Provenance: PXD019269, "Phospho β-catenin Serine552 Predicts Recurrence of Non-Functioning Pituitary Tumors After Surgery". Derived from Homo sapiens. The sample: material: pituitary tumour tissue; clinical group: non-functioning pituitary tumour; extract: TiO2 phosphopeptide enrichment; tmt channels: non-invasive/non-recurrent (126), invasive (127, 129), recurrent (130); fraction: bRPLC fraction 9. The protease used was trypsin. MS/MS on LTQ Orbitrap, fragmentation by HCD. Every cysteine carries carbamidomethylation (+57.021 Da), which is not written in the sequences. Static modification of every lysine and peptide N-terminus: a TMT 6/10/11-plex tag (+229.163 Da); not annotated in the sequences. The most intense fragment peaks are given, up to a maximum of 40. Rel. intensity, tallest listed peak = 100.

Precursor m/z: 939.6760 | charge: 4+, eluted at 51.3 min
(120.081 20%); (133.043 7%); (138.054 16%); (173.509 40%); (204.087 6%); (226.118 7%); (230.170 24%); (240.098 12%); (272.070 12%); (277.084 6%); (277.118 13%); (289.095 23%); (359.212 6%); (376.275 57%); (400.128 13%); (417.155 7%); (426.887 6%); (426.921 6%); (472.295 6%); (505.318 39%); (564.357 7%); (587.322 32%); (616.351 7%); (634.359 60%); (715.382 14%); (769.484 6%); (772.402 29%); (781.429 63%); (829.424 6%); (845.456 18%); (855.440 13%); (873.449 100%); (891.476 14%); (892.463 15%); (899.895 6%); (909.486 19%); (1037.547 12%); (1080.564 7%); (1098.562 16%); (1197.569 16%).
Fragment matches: 120.081 (immonium F), 133.043 (immonium C(cam)), 226.118 (PQ internal), 230.170 (tag ion), 277.084 (M(+15.99)E internal), 277.118 (FE internal), 289.095 (QC internal), 359.212 (b1), 376.275 (y1), 417.155 (QCQ internal), 472.295 (b2), 505.318 (y2), 587.322 (b3), 616.351 (y3-H2O), 634.359 (y3), 715.382 (b4), 772.402 (b5), 781.429 (y4), 845.456 (a6), 855.440 (b6-H2O), 873.449 (b6), 891.476 (y5-H2O), 892.463 (y5-NH3), 909.486 (y5), 1037.547 (y6), 1098.562 (b8), 1197.569 (y7)
ID: ELDQGTPQYM(+15.99)ENM(+15.99)EQVFEQCQQFEEK
Assignment confidence: secure
Next best: none
Modified residues: oxidation on M10 and oxidation on M13 | Molecular formula: C154[13C]8H245N37[15N]2O57S3 | Theoretical neutral mass: 3754.6843 Da | Precursor mass error: -2.5 ppm | Backbone bonds with an ion: 14 of 25 | From protein: Protein kinase C and casein kinase substrate in neurons protein 2 (PACSIN2, Q9UNF0) | Position in protein: 214-239 | Order not shown by the fragments: P7-Q8, Y9-Q19